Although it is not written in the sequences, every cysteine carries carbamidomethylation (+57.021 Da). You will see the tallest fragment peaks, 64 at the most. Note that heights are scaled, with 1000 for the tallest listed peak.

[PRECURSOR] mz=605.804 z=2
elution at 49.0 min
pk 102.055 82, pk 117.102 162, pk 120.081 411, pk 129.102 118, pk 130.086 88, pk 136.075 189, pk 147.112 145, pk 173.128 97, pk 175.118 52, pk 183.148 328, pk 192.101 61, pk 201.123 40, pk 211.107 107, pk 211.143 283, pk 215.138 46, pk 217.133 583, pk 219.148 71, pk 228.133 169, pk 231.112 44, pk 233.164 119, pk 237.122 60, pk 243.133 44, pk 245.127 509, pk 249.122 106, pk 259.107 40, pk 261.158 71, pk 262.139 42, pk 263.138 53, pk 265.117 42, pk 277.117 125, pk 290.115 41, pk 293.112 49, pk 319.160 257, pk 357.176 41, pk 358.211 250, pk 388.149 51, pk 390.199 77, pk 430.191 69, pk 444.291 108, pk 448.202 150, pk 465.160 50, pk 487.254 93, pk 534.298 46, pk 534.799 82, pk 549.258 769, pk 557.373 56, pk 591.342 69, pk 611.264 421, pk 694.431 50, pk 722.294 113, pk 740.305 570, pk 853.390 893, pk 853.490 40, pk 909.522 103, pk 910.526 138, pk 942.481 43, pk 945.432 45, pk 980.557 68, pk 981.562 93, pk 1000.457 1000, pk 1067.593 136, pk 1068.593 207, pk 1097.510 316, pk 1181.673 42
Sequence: LPFIEYEGDK
ID confidence: almost certain, 99%
Modified residues: none
Monoisotopic mass: 1209.5918 Da
Intensity explained: 76%
Bond coverage: 9 of 9
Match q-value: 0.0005
Protein match: Failed axon connections homolog (LOC116292858, A0A6P8HM51)
Position in protein: 113-122
Order taken from the database: none
Explained peaks: 147.112 is y1, 262.139 is y2, 319.160 is y3, 448.202 is y4, 611.264 is y5, 740.305 is y6, 853.390 is y7, 1000.457 is y8, 1097.510 is y9, 549.258 is y9^2+, 211.143 is b2, 358.211 is b3, 129.102 is y1-H2O, 130.086 is y1-NH3, 430.191 is y4-H2O, 722.294 is y6-H2O, 183.148 is a2, 215.138 is IE-CO internal, 217.133 is PF-CO internal, 233.164 is FI-CO internal, 243.133 is IE internal, 245.127 is PF internal, 261.158 is FI internal, 265.117 is EY-CO internal, 293.112 is EY internal, 390.199 is FIE internal, 465.160 is YEGD internal, 487.254 is PFIE internal, 102.055 is imm. E, 120.081 is imm. F, 136.075 is imm. Y

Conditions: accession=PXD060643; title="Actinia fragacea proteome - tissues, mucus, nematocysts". The sample is from Actinia fragacea. Conditions of this sample: extract: SDT buffer protein extract, trypsin digest. The proteins underwent trypsin digestion. The peptides were measured on Q Exactive HF.